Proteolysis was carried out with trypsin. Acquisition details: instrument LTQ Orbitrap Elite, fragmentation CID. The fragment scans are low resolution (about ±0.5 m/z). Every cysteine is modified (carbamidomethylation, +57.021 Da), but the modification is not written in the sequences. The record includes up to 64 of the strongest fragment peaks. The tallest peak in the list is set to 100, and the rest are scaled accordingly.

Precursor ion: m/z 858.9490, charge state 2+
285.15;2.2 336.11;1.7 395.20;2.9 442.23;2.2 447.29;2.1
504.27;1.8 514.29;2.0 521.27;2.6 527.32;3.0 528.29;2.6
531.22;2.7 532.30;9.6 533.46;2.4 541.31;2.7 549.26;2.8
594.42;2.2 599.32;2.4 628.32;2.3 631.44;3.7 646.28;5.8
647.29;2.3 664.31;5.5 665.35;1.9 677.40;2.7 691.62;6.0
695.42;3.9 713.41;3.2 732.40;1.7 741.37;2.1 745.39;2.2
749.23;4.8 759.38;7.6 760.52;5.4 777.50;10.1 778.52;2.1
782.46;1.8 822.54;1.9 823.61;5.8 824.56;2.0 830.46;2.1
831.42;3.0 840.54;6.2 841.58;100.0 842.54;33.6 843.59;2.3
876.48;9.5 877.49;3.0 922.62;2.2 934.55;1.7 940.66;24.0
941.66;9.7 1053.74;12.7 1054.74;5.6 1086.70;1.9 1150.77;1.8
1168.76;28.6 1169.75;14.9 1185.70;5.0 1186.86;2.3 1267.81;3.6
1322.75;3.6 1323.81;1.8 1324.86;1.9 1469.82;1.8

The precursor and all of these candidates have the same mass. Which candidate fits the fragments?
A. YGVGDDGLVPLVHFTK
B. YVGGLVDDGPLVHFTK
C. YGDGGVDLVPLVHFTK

C. In terms of matched b and y ions, the counts are 15 for A, 10 for B and 21 for C.

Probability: 0.99
Peak assignments: y7 841.58, y7 isotope 842.54, y10 1168.76, y8 940.66, y10 isotope 1169.75, y9 1053.74, b8 or y15²⁺ 777.50, y8 isotope 941.66, y4 532.30, b9 876.48, b8-H2O 759.38, y13²⁺ 691.62, y7-H2O 823.61, b7-H2O 646.28, y9 isotope 1054.74, b7 664.31, b12 1185.70, y5 631.44, b13 1322.75, y11 1267.81, y9²⁺ 527.32, b9 isotope 877.49, y3 395.20, b6 549.26, b6-H2O 531.22, a6 521.27, y4 isotope 533.46, b12 isotope 1186.86, y8-H2O 922.62, y12 1324.86, b11 1086.70, b7 isotope 665.35, b13 isotope 1323.81, b14 1469.82, y10-H2O 1150.77